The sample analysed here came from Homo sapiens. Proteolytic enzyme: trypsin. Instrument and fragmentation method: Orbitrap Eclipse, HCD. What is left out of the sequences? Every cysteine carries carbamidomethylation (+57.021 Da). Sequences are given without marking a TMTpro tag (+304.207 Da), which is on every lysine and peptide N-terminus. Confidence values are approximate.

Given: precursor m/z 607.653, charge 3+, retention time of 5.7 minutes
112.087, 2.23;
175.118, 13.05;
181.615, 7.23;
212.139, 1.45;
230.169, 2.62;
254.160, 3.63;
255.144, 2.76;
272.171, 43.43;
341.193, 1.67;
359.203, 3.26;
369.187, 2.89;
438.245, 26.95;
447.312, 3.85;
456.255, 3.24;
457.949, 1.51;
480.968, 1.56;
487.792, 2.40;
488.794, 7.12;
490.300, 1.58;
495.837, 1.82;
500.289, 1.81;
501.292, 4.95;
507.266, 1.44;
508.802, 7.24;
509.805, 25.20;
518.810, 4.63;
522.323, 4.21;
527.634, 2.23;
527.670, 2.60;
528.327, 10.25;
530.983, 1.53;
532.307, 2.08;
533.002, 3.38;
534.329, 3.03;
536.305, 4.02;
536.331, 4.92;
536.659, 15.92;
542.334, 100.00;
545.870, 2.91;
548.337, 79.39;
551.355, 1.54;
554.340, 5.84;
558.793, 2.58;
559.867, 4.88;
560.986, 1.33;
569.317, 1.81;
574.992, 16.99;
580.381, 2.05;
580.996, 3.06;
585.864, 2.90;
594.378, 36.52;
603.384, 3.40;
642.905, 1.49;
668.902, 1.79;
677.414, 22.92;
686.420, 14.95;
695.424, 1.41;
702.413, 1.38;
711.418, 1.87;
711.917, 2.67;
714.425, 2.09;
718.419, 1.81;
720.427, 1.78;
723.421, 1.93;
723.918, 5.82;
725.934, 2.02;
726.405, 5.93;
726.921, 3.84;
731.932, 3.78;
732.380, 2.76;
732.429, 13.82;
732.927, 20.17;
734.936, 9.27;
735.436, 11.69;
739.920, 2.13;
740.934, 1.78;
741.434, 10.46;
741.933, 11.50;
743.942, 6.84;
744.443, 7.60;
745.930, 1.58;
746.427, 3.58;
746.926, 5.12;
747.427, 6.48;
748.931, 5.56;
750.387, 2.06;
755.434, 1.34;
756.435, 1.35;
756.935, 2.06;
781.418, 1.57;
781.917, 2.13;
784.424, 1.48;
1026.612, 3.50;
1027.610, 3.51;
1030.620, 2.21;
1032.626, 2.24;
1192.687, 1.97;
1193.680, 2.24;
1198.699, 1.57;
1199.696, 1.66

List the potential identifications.
1. KRPQS(+79.97)PS(+79.97)PR 99%

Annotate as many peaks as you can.
imm(R-NH3) 112.087, y1 175.118, y2-H2O 254.160, y2-NH3 255.144, y2 272.171, y3-H3PO4 341.193, y4-H3PO4 438.245, b2 2+ 447.312, b3 2+ 495.837, b4-NH3 2+ 551.355, b4 2+ 559.867, parent-H3PO4 3+ 574.992, b5-H3PO4 2+ 594.378, b6-H3PO4 2+ 642.905, b7-H3PO4 2+ 726.405

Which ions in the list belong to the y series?
y1 and y2.

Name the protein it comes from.
Protein SCAF11 (SCAF11, Q99590), residues 812 to 820.

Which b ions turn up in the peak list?
b2, b3 and b4.

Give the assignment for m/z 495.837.
The signal at m/z 495.837 corresponds to b3 2+, namely the first 3 residues (KRP), charge 2+.